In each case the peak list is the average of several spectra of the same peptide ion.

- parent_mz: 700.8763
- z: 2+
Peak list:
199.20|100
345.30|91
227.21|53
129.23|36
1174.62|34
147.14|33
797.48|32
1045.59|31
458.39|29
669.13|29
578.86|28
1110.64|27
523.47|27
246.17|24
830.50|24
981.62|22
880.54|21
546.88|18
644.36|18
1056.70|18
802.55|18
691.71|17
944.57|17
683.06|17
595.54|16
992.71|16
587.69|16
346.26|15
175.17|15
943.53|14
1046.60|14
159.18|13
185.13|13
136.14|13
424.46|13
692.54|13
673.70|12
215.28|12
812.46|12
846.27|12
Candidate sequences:
#1 LLETM(+15.99)TTHLPTK, confident, 99%
Chemical formula: C61H105N15O20S | Bonds covered: 9 of 11
What each peak is: 129.23 is y1-H2O+ | 147.14 is y1+ | 199.20 is a2+ | 227.21 is b2+ | 345.30 is y3+ | 458.39 is y4+ | 523.47 is y9++ | 578.86 is y10-H2O++ | 595.54 is y5+ | 644.36 is y11++ | 797.48 is y7+ | 943.53 is b8+ | 944.57 is y8+ | 1045.59 is y9+ | 1046.60 is y9+ 13C | 1056.70 is b9+ | 1174.62 is y10+

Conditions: The biological source of the sample is Zea mays. Fragmentation method: HCD. Fragment masses are of low resolution, good to about 0.5 m/z.